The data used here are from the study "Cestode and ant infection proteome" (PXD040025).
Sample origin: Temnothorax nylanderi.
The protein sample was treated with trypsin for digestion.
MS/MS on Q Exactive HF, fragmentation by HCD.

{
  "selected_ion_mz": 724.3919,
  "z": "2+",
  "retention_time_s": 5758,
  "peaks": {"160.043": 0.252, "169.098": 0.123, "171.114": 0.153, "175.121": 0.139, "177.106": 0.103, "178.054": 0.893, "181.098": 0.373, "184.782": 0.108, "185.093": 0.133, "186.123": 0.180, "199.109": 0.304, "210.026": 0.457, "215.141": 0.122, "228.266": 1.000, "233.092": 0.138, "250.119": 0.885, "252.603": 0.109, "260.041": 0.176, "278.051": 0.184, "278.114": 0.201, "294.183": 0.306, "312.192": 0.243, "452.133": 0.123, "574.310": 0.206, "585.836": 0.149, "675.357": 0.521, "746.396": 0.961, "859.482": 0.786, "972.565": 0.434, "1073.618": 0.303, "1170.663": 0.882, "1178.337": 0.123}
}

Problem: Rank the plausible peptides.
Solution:
#1 NYPTLLATAAWAR [99%]

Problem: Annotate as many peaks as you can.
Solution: 171.114: int(PT-CO), 175.121: y1, 181.098: int(PT-H2O), 199.109: int(PT), 215.141: int(TL), 250.119: a2, 278.114: b2, 294.183: int(PTL-H2O), 312.192: int(PTL), 574.310: y5, 585.836: y11^2+, 675.357: y6, 746.396: y7, 859.482: y8, 972.565: y9, 1073.618: y10, 1170.663: y11

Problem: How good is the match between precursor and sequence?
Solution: m/z (calc) = 724.3883; error = +5.0 ppm.

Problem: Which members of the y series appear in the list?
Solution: y1, y5, y6, y7, y8, y9, y10 and y11.

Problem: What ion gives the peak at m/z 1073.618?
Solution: It is y10 at m/z 1073.618: the last 10 residues (TLLATAAWAR), charge 1+.